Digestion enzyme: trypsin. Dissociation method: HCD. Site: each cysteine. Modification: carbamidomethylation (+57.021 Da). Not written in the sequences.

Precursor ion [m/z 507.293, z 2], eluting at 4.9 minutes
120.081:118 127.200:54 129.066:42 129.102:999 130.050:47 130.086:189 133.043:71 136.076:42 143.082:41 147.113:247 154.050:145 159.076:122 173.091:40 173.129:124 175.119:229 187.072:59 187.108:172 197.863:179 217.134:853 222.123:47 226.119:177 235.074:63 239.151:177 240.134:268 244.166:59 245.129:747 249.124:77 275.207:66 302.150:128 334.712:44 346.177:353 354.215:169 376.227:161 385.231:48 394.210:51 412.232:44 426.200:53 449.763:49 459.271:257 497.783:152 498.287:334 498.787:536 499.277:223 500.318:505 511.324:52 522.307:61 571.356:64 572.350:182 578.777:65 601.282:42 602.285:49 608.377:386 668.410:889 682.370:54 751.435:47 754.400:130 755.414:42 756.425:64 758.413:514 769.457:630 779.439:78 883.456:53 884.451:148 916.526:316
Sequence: PFTPAPQKK
How sure: near certain, 99%
Not ruled out: none
Molecular formula: C48H76N12O12 | Share of listed intensity explained: 62% | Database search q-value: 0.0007 | Neutral mass: 1012.571 Da
Annotated peaks: Imm-F = 120.081; y(1)-H2O = 129.102; y(1)-NH3 = 130.086; y(1) = 147.113; a(2) = 217.134; int(PQ) = 226.119; b(2) = 245.129; int(FT) = 249.124; y(2) = 275.207; y(6)²⁺ = 334.712; b(3) = 346.177; int(PQK) = 354.215; y(7)-H2O²⁺ = 376.227; y(7)²⁺ = 385.231; int(PAPQ) = 394.210; y(8)-H2O²⁺ = 449.763; p-H2O²⁺ = 498.287; p-NH3²⁺ = 498.787; y(4) = 500.318; int(PAPQK) = 522.307; y(5) = 571.356; y(6) = 668.410; y(7)-H2O = 751.435; y(7) = 769.457; y(8) = 916.526